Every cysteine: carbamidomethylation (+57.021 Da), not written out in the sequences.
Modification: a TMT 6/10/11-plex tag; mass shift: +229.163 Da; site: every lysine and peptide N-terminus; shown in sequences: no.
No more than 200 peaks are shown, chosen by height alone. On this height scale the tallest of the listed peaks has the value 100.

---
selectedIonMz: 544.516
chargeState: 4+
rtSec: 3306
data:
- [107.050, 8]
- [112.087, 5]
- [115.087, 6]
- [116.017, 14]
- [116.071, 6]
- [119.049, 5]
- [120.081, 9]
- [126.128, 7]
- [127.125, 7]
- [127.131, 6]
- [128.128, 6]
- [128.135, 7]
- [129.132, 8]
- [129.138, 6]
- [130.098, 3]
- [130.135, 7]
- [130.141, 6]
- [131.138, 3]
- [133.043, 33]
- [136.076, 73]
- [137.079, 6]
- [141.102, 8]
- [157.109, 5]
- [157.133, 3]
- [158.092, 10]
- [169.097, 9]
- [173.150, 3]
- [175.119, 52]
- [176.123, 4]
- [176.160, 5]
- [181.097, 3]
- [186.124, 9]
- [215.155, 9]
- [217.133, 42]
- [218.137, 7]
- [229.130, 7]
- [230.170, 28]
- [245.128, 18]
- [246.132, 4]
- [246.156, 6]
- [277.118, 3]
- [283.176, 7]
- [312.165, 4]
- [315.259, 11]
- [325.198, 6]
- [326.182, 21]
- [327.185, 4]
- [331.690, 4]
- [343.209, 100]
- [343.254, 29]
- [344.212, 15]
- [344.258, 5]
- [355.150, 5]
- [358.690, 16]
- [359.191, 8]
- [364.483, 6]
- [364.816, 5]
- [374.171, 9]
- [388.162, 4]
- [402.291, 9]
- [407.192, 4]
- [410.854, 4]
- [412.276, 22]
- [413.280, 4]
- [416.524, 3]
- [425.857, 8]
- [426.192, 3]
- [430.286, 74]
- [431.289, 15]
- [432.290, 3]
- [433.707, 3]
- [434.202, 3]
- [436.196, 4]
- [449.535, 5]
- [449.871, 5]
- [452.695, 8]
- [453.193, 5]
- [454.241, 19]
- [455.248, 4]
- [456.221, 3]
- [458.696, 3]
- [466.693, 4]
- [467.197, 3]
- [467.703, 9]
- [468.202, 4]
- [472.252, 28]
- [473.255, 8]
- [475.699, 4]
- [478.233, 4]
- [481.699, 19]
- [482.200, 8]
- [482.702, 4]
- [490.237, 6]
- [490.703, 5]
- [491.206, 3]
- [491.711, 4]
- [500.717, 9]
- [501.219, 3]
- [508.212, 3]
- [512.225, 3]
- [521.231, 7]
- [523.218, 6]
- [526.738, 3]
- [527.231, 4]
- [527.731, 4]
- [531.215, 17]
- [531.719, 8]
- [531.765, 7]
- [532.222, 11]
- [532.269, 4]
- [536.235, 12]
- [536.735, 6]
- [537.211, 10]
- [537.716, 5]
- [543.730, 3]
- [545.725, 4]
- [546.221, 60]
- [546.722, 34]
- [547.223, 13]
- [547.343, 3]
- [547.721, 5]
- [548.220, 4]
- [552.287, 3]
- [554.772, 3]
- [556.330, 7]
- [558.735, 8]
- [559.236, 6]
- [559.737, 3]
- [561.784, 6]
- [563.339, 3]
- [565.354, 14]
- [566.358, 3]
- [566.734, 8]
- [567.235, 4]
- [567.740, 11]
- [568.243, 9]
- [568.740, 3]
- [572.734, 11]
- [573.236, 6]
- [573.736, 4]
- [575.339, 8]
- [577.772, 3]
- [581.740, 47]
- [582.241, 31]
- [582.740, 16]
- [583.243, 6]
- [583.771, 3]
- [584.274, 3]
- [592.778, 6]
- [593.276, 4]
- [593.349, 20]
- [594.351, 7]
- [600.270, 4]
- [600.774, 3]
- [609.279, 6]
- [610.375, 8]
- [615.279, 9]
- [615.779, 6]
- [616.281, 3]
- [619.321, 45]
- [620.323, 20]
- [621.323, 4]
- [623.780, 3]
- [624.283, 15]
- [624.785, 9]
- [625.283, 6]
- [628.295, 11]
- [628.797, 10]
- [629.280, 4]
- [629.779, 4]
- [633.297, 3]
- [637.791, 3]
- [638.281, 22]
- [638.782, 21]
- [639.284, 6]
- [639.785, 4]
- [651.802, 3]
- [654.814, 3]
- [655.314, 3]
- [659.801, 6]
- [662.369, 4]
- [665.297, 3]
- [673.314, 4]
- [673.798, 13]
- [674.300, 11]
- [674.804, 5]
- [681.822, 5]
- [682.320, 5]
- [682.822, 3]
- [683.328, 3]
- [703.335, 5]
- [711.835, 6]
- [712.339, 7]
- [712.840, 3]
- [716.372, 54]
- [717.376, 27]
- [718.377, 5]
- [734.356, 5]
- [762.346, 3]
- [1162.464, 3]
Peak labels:
m/z 112.087: imm R-NH3
m/z 120.081: imm F
m/z 126.128: tag reporter
m/z 127.125: tag reporter
m/z 127.131: tag reporter
m/z 128.128: tag reporter
m/z 128.135: tag reporter
m/z 129.132: tag reporter
m/z 129.138: tag reporter
m/z 130.135: tag reporter
m/z 130.141: tag reporter
m/z 131.138: tag reporter
m/z 133.043: imm C(cam)
m/z 136.076: imm Y
m/z 137.079: imm Y isotope
m/z 141.102: internal-PA-CO
m/z 157.109: y1-H2O
m/z 158.092: y1-NH3
m/z 169.097: internal-PA
m/z 175.119: y1
m/z 176.123: y1 isotope
m/z 217.133: internal-PF-CO
m/z 218.137: internal-PF-CO isotope
m/z 229.130: y2-NH3
m/z 230.170: cleaved tag
m/z 245.128: internal-PF
m/z 246.132: internal-PF isotope
m/z 246.156: y2
m/z 277.118: internal-FE
m/z 315.259: a1
m/z 325.198: y3-H2O
m/z 326.182: y3-NH3
m/z 327.185: y3-NH3 isotope
m/z 343.209: y3
m/z 343.254: b1
m/z 344.212: y3 isotope
m/z 344.258: b1 isotope
m/z 358.690: y6²⁺
m/z 359.191: y6²⁺ isotope
m/z 374.171: internal-PFE
m/z 402.291: a2
m/z 412.276: b2-H2O
m/z 413.280: b2-H2O isotope
m/z 430.286: b2
m/z 431.289: b2 isotope
m/z 432.290: b2 2nd isotope
m/z 454.241: y4-H2O
m/z 455.248: y4-H2O isotope
m/z 472.252: y4
m/z 473.255: y4 isotope
m/z 565.354: a3
m/z 566.358: a3 isotope
m/z 575.339: b3-H2O
m/z 593.349: b3
m/z 594.351: b3 isotope
m/z 619.321: y5
m/z 620.323: y5 isotope
m/z 621.323: y5 2nd isotope
m/z 654.814: y12²⁺
m/z 655.314: y12²⁺ isotope
m/z 711.835: y14²⁺
m/z 712.339: y14²⁺ isotope
m/z 712.840: y14²⁺ 2nd isotope
m/z 716.372: y6
m/z 717.376: y6 isotope
m/z 718.377: y6 2nd isotope
m/z 1162.464: b9
Proposed sequence: LSYCGGGEALAIPFEPAR and a calcium ion in place of two protons (+37.947 Da), position not fixed by the fragments [90%]
Protein: UPF0598 protein C8orf82 homolog (Q8VE95)
Species: Mus musculus
Measured neutral mass: 2174.035 Da

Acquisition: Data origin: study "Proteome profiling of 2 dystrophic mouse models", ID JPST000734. The analysed material came from Mus musculus. Recorded for this sample: strain: C57BL/6 background; material: tibialis anterior muscle; health: mixed: healthy and Duchenne muscular dystrophy models; multiplexed genotypes: wild type, mdx, mdx52 (3 mice each); fraction: IEF fraction 50. Proteins were cut into peptides with trypsin. Instrument used: Q Exactive. Fragmentation used: HCD.